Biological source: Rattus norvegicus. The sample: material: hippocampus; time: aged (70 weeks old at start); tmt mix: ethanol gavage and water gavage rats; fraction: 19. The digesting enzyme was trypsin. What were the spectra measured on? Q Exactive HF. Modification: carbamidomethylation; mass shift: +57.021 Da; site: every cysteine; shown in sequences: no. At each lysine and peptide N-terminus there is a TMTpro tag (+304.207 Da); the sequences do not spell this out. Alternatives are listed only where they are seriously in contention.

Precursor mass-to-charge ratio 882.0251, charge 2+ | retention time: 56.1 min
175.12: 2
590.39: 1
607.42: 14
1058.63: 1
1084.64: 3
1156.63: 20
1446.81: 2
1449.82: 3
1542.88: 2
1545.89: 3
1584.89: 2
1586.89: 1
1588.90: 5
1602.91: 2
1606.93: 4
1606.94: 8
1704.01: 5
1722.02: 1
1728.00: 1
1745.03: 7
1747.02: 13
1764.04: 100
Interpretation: QIFLGGVDKR plus a sodium ion in place of a proton (+21.982 Da), site not determined (low, 40%)
Neutral mass: 1762.036 Da
Labelled peaks:
175.12: 2 y1
590.39: 1 y2-NH3
607.42: 14 y2
1058.63: 1 ?
1084.64: 3 ?
1156.63: 20 b8
1446.81: 2 ?
1449.82: 3 ?
1542.88: 2 ?
1545.89: 3 ?
1584.89: 2 ?
1586.89: 1 ?
1588.90: 5 b9
1602.91: 2 ?
1606.93: 4 ?
1606.94: 8 ?
1704.01: 5 ?
1722.02: 1 ?
1728.00: 1 ?
1745.03: 7 ?
1747.02: 13 ?
1764.04: 100 ?